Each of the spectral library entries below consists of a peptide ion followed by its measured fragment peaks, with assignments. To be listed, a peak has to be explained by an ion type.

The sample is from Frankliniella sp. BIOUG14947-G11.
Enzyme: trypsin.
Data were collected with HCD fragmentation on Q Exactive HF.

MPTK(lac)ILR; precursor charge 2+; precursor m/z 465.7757
• 175.119 224 <y1>
• 400.255 937 <y6++>
• 401.287 136 <y3>
• 456.769 74 <parent-H2O++>
• 601.401 258 <y4>
• 702.451 574 <y5>
• 799.501 999 <y6>
Conf.: good, 90%

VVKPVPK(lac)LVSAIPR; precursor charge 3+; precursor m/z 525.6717
• 169.133 140 <internal PV-CO>
• 171.149 191 <a2>
• 175.118 67 <y1>
• 197.128 90 <internal PV>
• 199.144 95 <b2>
• 255.145 177 <y2-NH3>
• 258.144 37 <internal VSA>
• 270.180 30 <internal PK(lac)-CO>
• 272.170 95 <y2>
• 286.212 74 <internal K(lac)L-CO>
• 298.176 131 <internal PK(lac)>
• 314.207 51 <internal K(lac)L>
• 325.222 133 <internal VKP>
• 385.254 110 <y3>
• 410.767 160 <b7++>
• 411.262 90 <internal PK(lac)L>
• 456.292 272 <y4>
• 467.310 66 <b8++>
• 510.327 84 <internal VPK(lac)L>
• 517.820 30 <y9-H2O++>
• 523.359 162 <b5>
• 543.324 999 <y5>
• 607.377 53 <internal PVPK(lac)L>
• 620.413 47 <b6>
• 642.392 658 <y6>
• 688.932 123 <y12++>
• 738.473 30 <y13++>
• 755.477 321 <y7>
• 820.528 207 <b7>
• 933.614 168 <b8>
• 955.590 39 <y8>
• 1052.643 74 <y9>
Conf.: good, 90%

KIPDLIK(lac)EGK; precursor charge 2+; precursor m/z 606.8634
• 129.102 953 <y1-H2O>
• 147.113 60 <y1>
• 224.176 39 <b2-H2O>
• 242.186 133 <b2>
• 326.172 84 <internal IPD>
• 333.177 43 <y3>
• 486.272 431 <y8++>
• 533.295 82 <y4>
• 759.457 113 <y6>
• 874.486 63 <y7>
• 971.539 999 <y8>
• 1084.621 57 <y9>
Conf.: good, 90%

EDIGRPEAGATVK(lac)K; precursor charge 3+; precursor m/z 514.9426
• 129.103 101 <y1-H2O>
• 147.113 106 <y1>
• 214.129 96 <internal GR>
• 217.082 86 <a2>
• 227.066 123 <b2-H2O>
• 245.077 99 <b2>
• 347.229 278 <y2>
• 440.225 99 <internal GRPE>
• 446.297 167 <y3>
• 547.344 333 <y4>
• 553.274 301 <b5-H2O>
• 584.327 155 <y11-H2O++>
• 593.333 999 <y11++>
• 649.872 375 <y12++>
• 675.404 290 <y6>
• 707.387 103 <y13++>
• 779.367 325 <b7-H2O>
• 907.424 285 <b9-H2O>
• 978.463 105 <b10-H2O>
Conf.: good, 90%